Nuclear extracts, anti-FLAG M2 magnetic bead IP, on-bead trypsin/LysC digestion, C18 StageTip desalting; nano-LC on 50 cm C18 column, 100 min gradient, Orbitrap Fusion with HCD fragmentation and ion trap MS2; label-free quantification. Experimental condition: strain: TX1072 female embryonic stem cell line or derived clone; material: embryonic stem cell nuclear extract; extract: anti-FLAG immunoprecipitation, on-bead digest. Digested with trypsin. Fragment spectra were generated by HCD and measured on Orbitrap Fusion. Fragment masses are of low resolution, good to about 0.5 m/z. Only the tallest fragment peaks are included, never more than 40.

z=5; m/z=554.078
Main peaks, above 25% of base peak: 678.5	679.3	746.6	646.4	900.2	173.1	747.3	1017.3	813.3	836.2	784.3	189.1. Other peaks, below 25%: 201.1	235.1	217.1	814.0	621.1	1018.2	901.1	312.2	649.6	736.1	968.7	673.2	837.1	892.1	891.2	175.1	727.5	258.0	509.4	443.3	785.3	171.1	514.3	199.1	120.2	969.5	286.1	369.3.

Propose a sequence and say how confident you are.
LSESLGFPHQSLDDALRDLSAAMHR
Chance of being right: 0.99
Close rivals: none

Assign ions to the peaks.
{"120.2": "immonium F", "173.1": "a2+", "175.1": "y1+", "201.1": "b2+", "258.0": "y4++", "312.2": "y2+", "443.3": "y3+", "514.3": "y4+", "621.1": "y11++", "646.4": "y17+++", "678.5": "y12++", "736.1": "y13++", "746.6": "y20+++", "836.2": "y15++", "891.2": "y16-H2O++", "900.2": "y16++ or y8+", "968.7": "y17++", "1017.3": "y18++"}

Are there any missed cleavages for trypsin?
Yes: after R17 (1 in all).

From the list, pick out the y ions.
y1, y2, y3, y4, y11, y12, y13, y15, y17, y18 and y20.

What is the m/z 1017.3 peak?
m/z 1017.3 is identified as y18++, representing the last 18 residues (PHQSLDDALRDLSAAMHR), charge 2+.

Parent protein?
Rho guanine nucleotide exchange factor 17 (Arhgef17, Q80U35), residues 1386 to 1410.